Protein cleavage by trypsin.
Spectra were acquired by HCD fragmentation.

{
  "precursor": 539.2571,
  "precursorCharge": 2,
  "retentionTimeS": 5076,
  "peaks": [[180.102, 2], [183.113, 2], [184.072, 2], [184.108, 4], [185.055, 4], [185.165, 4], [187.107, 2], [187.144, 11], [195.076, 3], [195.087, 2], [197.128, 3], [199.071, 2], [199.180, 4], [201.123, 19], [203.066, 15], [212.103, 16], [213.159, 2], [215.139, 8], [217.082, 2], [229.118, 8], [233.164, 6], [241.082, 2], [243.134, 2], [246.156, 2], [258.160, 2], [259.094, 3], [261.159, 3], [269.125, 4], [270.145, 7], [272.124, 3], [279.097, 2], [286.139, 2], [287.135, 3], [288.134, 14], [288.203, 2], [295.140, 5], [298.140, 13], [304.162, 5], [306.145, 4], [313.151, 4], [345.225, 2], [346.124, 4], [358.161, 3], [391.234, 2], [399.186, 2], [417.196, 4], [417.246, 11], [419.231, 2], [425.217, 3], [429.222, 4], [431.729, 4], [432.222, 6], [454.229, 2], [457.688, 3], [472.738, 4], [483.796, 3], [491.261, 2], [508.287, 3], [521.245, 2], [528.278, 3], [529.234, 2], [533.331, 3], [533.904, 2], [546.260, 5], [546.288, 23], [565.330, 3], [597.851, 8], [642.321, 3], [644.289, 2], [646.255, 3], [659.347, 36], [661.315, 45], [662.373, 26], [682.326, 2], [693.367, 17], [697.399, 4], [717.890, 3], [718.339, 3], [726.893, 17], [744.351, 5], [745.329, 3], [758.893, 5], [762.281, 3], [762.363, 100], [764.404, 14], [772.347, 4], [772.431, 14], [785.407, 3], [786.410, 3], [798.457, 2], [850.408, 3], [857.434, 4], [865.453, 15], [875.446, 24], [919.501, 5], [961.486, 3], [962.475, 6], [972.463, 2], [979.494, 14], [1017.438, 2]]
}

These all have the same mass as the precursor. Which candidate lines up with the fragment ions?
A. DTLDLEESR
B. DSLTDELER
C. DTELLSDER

Option B, DSLTDELER.

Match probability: 0.99
Labelled peaks:
185.06,b2-H2O
203.07,b2
287.14,y2-NH3
298.14,b3-H2O
304.16,y2
346.12,internal TDE
358.16,internal DEL
399.19,b4-H2O
417.20,b4
417.25,y3
429.22,y7-H2O 2+
472.74,y8-H2O 2+
528.28,y4-H2O
546.29,y4
644.29,y5-NH3
661.32,y5
744.35,y6-H2O
745.33,y6-NH3
762.36,y6
857.43,y7-H2O
875.45,y7
962.48,y8
Probable co-eluting peptide: GTFIINGAER, 2+, precursor 539.29. Ions: b3 306.15, b4 419.23, y4 432.22, y5 546.26, y6 659.35, y7 772.43, y8 919.50